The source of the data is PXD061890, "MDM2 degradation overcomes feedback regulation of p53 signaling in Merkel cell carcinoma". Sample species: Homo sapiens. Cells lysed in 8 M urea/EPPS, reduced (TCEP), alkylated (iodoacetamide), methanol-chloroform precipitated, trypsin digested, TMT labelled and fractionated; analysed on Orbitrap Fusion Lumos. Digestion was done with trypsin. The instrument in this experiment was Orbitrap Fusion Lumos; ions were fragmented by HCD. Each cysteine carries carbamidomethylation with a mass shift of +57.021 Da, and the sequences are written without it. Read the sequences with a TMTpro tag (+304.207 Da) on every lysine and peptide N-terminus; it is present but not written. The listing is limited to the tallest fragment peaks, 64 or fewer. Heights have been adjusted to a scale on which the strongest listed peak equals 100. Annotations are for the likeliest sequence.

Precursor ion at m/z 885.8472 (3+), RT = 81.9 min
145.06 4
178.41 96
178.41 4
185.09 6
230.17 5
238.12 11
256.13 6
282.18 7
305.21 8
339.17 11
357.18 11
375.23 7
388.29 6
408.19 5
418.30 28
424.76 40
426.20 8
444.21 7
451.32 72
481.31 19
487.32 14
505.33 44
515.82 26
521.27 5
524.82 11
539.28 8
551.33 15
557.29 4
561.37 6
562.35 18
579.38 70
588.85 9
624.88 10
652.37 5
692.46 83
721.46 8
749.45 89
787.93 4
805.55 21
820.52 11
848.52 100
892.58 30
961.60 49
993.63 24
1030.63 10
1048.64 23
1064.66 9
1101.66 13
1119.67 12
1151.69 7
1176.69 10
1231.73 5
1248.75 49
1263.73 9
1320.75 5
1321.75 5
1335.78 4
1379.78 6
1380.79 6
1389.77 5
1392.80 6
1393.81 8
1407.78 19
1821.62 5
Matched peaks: y1 (451.32) | y2 (579.38) | y3 (692.46) | y4 (805.55) | y5 (892.58) | y6 (993.63) | y7 (1064.66) | y8 (1151.69) | y9 (1248.75) | y9^2 (624.88) | y10 (1335.78) | y11 (1392.80) | b1 (418.30) | b2 (505.33) | b4 (749.45) | b5 (848.52) | b6 (961.60) | b7 (1048.64) | b8 (1119.67) | b9 (1176.69) | b10 (1263.73) | b11 (1320.75) | b12 (1407.78) | y2-18 (561.37) | y2-17 (562.35) | b2-18 (487.32) | b7-18 (1030.63) | b8-18 (1101.66) | b12-18 (1389.77) | a4 (721.46) | a5 (820.52) | a12 (1379.78) | internal GS (145.06) | internal SP (185.09) | internal PSA-18 (238.12) | internal PSA (256.13) | internal PSAT (357.18) | internal PSATS (444.21) | internal PSATSI (557.29) | intact tag (305.21) | b11+i (1321.75) | a12+i (1380.79) | y11+i (1393.81)
Top candidate: LSPFVLSAGSGSPSATSILQK, 0.99
Elemental formula: C107[13C]14H201N25[15N]4O36 | Calculated mass: 2654.5140 Da | Error: +2.2 ppm | Share of listed intensity explained: 76% | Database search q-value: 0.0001 | Precursor neutral mass: 2654.520 Da | Stretches of unproven order: P3-F4